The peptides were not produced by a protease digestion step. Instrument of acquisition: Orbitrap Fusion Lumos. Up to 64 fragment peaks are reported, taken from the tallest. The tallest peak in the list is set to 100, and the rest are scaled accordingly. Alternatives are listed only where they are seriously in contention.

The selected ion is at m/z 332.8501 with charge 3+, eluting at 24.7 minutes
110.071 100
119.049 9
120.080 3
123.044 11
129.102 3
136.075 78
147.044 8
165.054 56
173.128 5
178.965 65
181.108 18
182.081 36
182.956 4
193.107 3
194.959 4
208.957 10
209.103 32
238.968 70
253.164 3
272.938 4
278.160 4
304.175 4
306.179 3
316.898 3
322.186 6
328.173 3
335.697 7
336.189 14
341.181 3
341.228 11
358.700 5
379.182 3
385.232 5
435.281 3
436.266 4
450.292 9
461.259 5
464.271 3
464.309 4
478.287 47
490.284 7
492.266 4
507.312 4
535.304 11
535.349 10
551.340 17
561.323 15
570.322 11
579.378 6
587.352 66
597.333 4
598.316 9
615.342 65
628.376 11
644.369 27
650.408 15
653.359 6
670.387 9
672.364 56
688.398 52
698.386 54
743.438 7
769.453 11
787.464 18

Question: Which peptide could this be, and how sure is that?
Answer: HAIRHTVY - very high

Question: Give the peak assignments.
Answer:
* 110.071 = imm. H
* 136.075 = imm. Y
* 587.352 = a5
* 615.342 = b5
* 698.386 = b6-H2O
* 478.287 = b4
* 182.081 = y1
* 209.103 = b2
* 181.108 = a2
* 341.228 = int(AIR)
* 450.292 = a4
* 598.316 = b5-NH3
* 322.186 = b3
* 358.700 = b6++
* 461.259 = b4-NH3
* 304.175 = b3-H2O
* 597.333 = b5-H2O

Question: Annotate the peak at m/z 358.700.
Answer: m/z 358.700 is assigned as b6++, that is, the first 6 residues (HAIRHT), charge 2+.

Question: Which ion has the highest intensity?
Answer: Peak m/z 110.071 -> imm. H: the immonium ion of histidine.

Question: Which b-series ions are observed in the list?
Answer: b2, b3, b4, b5 and b6.